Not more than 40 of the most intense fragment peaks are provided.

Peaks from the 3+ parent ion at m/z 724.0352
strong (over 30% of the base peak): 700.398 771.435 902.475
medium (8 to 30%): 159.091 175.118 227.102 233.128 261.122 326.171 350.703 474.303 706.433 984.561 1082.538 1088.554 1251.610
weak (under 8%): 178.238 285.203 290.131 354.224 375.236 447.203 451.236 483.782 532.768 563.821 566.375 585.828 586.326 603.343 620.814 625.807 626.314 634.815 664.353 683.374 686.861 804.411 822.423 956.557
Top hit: RKS[+79.9663]LVGTPYWMAPEVISR
Match confidence: firm
Chemical formula: C95H153N26O28PS
Monoisotopic mass: 2169.0806 Da
Error: +1.5 ppm
Share of listed intensity explained: 93%
Bonds covered: 12 of 17
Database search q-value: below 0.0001
Precursor neutral mass: 2169.084 Da
Residues whose order the peaks leave open: R1-K2, S3-V5, G6-T7, I16-S17
Labelled peaks: 159.09 imm W, 175.12 y1, 227.10 int PE, 233.13 int PY-CO, 261.12 int PY, 285.20 b2, 326.17 int PEV, 350.70 y6^2, 354.22 b3-H3PO4, 375.24 y3, 447.20 int PYW, 451.24 b8-H2O^2, 474.30 y4, 532.77 b9-H2O^2, 566.38 b5-H3PO4, 585.83 b10-H3PO4^2, 586.33 b10-H3PO4^2 isotope, 603.34 y5, 625.81 b10-H2O^2, 626.31 y10^2, 634.82 b10^2, 664.35 b5, 683.37 y6-NH3, 686.86 b12-H3PO4^2, 700.40 y6, 771.44 y7, 804.41 b7-H2O, 822.42 b7, 902.48 y8, 984.56 b9-H3PO4, 1082.54 b9, 1088.55 y9, 1251.61 y10

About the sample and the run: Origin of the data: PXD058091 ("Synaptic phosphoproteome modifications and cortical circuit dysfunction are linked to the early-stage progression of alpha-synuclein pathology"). Derived from Mus musculus. Conditions of this sample: strain: C57; material: sensorimotor cortex homogenate; treatment: alpha-synuclein preformed fibrils; time: 3 months post-injection; extract: phosphopeptide enrichment (PolyMAC). Digestion protease: trypsin. Instrument and fragmentation method: Orbitrap Fusion Lumos, HCD.